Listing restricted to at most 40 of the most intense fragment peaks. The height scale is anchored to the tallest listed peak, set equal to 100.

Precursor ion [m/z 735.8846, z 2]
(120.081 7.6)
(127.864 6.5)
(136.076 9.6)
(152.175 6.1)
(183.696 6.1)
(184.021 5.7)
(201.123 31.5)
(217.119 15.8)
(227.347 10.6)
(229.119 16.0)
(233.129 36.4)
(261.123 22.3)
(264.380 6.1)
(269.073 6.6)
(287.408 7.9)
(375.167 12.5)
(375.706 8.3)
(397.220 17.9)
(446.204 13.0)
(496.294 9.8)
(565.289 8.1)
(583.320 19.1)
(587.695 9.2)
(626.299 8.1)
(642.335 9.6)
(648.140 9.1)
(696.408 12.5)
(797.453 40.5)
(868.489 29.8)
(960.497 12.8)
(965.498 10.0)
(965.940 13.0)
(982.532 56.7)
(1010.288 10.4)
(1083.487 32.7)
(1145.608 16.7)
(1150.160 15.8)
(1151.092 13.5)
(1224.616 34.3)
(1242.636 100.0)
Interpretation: VEPYNATLSVHQL
ID confidence: 99%
Intensity explained: 46%
Bond coverage: 7 of 12
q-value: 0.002
Observed mass: 1469.755 Da
Stretches of unproven order: V1-E2, P3-Y4, S9-V10, H11-L13
Fragment ions: 136.076 is Y immonium, 201.123 is a2, 229.119 is b2, 233.129 is int PY-28, 261.123 is int PY, 375.167 is int PYN, 397.220 is y3, 446.204 is int PYNA, 583.320 is y5, 696.408 is y6, 797.453 is y7, 868.489 is y8, 965.498 is y9-17, 982.532 is y9

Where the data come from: The sample originates from Homo sapiens. The samples were not digested with a protease.